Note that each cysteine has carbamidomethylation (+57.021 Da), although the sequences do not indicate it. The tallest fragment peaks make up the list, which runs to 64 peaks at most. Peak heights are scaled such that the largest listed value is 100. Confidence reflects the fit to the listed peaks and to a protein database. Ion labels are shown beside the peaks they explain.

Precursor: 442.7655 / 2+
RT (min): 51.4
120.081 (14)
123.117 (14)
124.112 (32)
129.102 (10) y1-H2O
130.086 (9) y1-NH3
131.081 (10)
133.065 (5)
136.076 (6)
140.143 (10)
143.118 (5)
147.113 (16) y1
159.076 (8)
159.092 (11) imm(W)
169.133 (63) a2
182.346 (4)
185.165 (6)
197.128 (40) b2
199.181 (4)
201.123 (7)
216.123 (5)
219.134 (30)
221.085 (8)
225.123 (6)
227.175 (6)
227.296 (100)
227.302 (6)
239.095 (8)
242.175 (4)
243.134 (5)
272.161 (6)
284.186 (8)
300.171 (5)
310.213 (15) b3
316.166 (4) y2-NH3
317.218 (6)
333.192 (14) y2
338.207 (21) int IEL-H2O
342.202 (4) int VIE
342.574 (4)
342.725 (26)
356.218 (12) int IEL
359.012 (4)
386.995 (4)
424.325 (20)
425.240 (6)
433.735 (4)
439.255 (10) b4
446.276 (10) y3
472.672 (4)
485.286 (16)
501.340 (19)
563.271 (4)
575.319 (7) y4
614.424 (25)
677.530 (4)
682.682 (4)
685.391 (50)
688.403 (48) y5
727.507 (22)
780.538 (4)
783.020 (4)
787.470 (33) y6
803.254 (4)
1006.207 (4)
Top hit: PVIELWK (very strong)
Mods: none; Theoretical neutral mass: 883.5167 Da; Mass error: -0.3 ppm; Intensity explained: 37%; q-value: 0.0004; Residues whose order the peaks leave open: none

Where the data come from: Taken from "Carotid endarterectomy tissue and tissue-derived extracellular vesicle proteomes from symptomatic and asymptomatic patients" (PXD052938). Species of origin: Homo sapiens. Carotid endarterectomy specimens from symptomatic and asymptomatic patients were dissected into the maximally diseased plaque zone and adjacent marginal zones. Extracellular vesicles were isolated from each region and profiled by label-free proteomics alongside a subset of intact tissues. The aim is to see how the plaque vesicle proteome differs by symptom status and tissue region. Enzyme used for proteolysis: trypsin. How were the spectra acquired? On Orbitrap Exploris 480, using HCD.